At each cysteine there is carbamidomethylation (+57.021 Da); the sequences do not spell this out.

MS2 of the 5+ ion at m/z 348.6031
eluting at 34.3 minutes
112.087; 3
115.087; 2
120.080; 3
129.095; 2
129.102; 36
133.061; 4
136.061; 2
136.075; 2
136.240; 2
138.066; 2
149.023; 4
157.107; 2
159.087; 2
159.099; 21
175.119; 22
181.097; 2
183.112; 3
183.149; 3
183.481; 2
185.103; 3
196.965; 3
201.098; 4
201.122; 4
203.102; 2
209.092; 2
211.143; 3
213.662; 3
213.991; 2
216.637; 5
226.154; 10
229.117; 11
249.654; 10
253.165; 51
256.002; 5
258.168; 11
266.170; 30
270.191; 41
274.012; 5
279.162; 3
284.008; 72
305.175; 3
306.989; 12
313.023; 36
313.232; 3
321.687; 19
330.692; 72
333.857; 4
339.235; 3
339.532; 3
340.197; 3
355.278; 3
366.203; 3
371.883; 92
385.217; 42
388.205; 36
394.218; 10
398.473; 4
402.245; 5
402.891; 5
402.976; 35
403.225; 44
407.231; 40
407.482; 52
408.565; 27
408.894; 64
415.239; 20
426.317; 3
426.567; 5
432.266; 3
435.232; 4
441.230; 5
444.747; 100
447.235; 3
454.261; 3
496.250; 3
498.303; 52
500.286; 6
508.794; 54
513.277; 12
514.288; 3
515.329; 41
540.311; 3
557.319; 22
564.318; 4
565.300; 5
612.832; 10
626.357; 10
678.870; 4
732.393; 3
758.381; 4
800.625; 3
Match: LRLDQPKLDEVTRR
Match confidence: confident, 99%
Mods: none
Elemental formula: C74H131N25O23
Precursor neutral mass: 1737.979 Da
Fragment matches:
mz,ion
444.747,y7^2
371.883,y9^3
330.692,y5^2
508.794,y8^2
498.303,b4
253.165,b2-NH3
385.217,internal RLD
270.191,b2
388.205,y6^2
266.170,y4^2
175.119,y1
557.319,y9^2
415.239,y3-NH3
321.687,y5-H2O^2
513.277,internal RLDQ
229.117,internal LD
612.832,y10-NH3^2
226.154,internal PK
626.357,b5
249.654,b4^2
500.286,y8-NH3^2
216.637,y3^2
678.870,y11^2
758.381,y6-NH3
201.122,internal VT
112.087,Imm-R-NH3
432.266,y3
355.278,a3
540.311,b9^2
305.175,b5-NH3^2
454.261,internal PKLD
339.532,y8^3
183.112,internal VT-H2O
157.107,y1-H2O

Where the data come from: The specimen is from Homo sapiens. The proteins were cleaved with trypsin. Fragmentation was carried out by HCD.